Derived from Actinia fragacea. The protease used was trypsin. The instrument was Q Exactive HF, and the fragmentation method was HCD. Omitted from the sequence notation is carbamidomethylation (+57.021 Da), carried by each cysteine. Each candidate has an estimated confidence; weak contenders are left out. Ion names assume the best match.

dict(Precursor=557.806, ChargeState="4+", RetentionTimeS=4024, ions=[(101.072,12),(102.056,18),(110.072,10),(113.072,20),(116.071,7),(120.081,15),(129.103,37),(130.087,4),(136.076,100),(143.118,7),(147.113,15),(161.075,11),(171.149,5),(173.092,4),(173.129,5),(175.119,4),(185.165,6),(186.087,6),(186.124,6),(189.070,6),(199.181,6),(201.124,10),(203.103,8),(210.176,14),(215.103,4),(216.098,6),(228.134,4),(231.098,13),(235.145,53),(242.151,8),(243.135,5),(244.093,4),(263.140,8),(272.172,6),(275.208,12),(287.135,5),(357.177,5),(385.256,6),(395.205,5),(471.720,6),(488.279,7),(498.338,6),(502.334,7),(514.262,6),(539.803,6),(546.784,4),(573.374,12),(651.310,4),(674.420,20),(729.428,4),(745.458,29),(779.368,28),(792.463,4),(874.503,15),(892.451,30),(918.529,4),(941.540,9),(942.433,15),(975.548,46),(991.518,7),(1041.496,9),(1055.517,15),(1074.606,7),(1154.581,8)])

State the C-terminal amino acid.
K = lysine.

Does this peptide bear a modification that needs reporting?
No, nothing to report.

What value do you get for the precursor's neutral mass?
From (m/z − 1.00728) × 4 we get 2227.195 Da.

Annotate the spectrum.
136.076 imm. Y, 235.145 a2, 975.548 y9, 129.103 y1-H2O, 745.458 y7, 674.420 y6, 102.056 imm. E, 147.113 y1, 874.503 y8, 231.098 int(TE), 573.374 y5, 275.208 y2, 101.072 imm. Q, 201.124 int(VT), 110.072 imm. H, 1041.496 b9, 263.140 b2, 203.103 int(TE-CO), 242.151 int(QL), 1154.581 b10, 1074.606 y10, 488.279 y9^2+, 502.334 y4, 186.087 int(AN), 216.098 int(DQ-CO), 357.177 int(IDQ), 287.135 int(TAN), 173.129 int(VT-CO), 173.092 int(AT), 130.087 y1-NH3, 228.134 int(NI), 244.093 int(DQ)

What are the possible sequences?
VYGIDHIDQLVTEATANIKK
How sure: very strong, 99%
Next best: none

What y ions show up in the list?
y1, y2, y4, y5, y6, y7, y8, y9 and y10.

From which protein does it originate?
Protein-L-isoaspartate O-methyltransferase (LOC116293416, A0A6P8HNT2, Actinia tenebrosa), residues 123 to 142.